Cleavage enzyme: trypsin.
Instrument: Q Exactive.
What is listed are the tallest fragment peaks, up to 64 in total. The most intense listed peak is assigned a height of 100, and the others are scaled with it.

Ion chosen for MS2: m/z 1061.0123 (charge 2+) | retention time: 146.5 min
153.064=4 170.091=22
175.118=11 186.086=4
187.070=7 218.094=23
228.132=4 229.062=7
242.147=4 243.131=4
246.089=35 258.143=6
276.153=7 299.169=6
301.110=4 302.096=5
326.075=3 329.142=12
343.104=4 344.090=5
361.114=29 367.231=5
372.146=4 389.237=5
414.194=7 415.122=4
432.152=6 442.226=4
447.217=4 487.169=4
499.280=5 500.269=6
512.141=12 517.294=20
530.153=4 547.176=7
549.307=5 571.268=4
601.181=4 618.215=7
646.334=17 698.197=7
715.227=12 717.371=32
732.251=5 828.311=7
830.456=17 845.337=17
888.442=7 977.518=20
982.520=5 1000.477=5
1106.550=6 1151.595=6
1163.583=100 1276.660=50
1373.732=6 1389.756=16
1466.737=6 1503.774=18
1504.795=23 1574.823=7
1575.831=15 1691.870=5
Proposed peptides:
- NMDADANLIGEFIAEQLEK, 0.99
Mods: none | Theoretical neutral mass: 2120.0096 Da | Mass error: +0.2 ppm | Matched intensity: 79% | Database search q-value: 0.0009 | Measured neutral mass: 2120.010 Da | Order not fixed by the main ion series: N1-M2, E18-K19
Matched peaks: y10 (1163.583), y11 (1276.660), b2 (246.089), y6 (717.371), b3 (361.114), a2 (218.094), y8 (977.518), y4 (517.294), y13 (1503.774), b8 (845.337), y5 (646.334), y7 (830.456), y12 (1389.756), int. AEQ (329.142), b7-17 (715.227), y2 (276.153), b2-17 (229.062), b6 (618.215), y14 (1574.823), b5 (547.176), int. DANL (414.194), b8-17 (828.311), int. DA (187.070), y2-18 (258.143), y4-17 (500.269), y9 (1106.550), int. ANL (299.169), b4 (432.152), y3 (389.237), int. DAD (302.096), b7 (732.251), b3-17 (344.090), y4-18 (499.280), int. IGEF (447.217), b6-17 (601.181), int. IAEQ (442.226), int. ADAN (372.146), int. NL (228.132), b5-17 (530.153), int. AN (186.086), int. DAN (301.110), int. QL (242.147), int. LE (243.131), b4-17 (415.122), b3-18 (343.104)